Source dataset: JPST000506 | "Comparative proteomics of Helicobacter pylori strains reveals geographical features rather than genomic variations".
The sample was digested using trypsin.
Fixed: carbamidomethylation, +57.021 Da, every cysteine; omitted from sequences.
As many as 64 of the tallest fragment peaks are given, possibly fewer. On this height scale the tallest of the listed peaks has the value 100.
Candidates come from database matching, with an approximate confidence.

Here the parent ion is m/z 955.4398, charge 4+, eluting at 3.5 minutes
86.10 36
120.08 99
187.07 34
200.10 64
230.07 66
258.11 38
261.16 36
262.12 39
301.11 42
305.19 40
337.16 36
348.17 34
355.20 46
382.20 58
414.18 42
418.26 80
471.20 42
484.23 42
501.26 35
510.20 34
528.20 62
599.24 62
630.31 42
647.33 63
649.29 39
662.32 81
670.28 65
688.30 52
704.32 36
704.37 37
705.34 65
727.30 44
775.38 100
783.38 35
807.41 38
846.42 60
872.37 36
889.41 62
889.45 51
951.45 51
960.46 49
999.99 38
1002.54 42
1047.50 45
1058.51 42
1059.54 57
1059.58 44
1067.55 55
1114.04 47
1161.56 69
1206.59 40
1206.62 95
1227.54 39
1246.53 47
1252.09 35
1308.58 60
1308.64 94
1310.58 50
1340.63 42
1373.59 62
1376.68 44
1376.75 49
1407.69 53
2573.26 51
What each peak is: 305.19 = y3 +SAK, 418.26 = y4 +L, 647.33 = y6 +ND, 704.37 = y7 +G, 775.38 = y8 +A, 889.45 = y9 +N, 960.46 = y10 +A, 1047.50 = y11 +S, 1161.56 = y12 +N, 1308.64 = y13 +F, 1407.69 = y14 +V, 999.99 = y20^2+, 1114.04 = y22^2+ +LD, 2573.26 = y26, 200.10 = b2 +QA, 501.26 = b5 +SIT, 705.34 = b7 +M[Oxidation]G, 889.41 = b9 +PS, 1246.53 = b14, 630.31 = y6-NH3, 382.20 = b4-H2O, 484.23 = b5-NH3, 688.30 = b7-NH3, 872.37 = b9-NH3, 1310.58 = b16-CH4SO, 230.07 = int GN[Deamidated]G, 258.11 = int DAA, 301.11 = int N[Deamidated]GGA
Assignment: QASITM[Oxidation]GPSGN[Deamidated]GGAAGAFLDAALAQHVFNSANAGNDLSAK (50%)
Measured neutral mass: 3817.730 Da